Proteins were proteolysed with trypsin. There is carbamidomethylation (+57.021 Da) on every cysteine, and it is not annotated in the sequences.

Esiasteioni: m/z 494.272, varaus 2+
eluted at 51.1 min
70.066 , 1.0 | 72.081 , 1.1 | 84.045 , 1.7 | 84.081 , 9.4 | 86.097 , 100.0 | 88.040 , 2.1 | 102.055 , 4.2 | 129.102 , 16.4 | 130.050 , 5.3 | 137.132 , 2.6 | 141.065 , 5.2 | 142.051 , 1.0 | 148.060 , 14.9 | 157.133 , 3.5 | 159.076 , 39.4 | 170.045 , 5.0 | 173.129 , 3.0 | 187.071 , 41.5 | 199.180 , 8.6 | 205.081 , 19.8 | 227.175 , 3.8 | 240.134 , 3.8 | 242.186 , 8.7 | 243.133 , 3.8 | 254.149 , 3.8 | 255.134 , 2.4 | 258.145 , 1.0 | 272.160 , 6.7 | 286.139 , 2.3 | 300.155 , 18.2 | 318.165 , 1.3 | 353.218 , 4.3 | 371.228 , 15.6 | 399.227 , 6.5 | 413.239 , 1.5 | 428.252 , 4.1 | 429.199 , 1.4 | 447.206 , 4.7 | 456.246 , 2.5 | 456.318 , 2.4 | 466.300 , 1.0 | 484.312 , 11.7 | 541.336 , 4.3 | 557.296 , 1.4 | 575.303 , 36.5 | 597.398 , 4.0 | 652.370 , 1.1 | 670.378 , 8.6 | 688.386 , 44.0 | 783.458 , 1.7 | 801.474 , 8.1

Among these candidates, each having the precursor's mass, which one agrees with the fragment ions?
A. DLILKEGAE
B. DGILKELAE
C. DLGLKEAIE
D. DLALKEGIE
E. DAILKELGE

Option E, DAILKELGE. Number of matched b and y ions: 1 for A, 3 for B, 3 for C, 9 for D and 13 for E.

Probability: 99%
Explained peaks: y_1 +E (148.060), y_2 +G (205.081), y_3 +L (318.165), y_4 +E (447.206), y_5 +K (575.303), y_6 +L (688.386), y_7 +I (801.474), b_2 +DA (187.071), b_3 +I (300.155), b_4 +L (413.239), b_5 +K (541.336), b_6 +E (670.378), b_7 +L (783.458), y_1-H2O (130.050), y_4-H2O (429.199), y_5-H2O (557.296), b_6-H2O (652.370), a_1 (88.040), a_2 (159.076), a_3 (272.160), internal-IL-CO (199.180), internal-IL (227.175), internal-KE-H2O (240.134), internal-LK (242.186), internal-EL (243.133), internal-KE (258.145), internal-LKE-H2O (353.218), internal-LKE (371.228), internal-KELG (428.252), internal-ILKE (484.312), E-H2O immonium (84.045), K-NH3 immonium (84.081), L/I immonium (86.097), E immonium (102.055)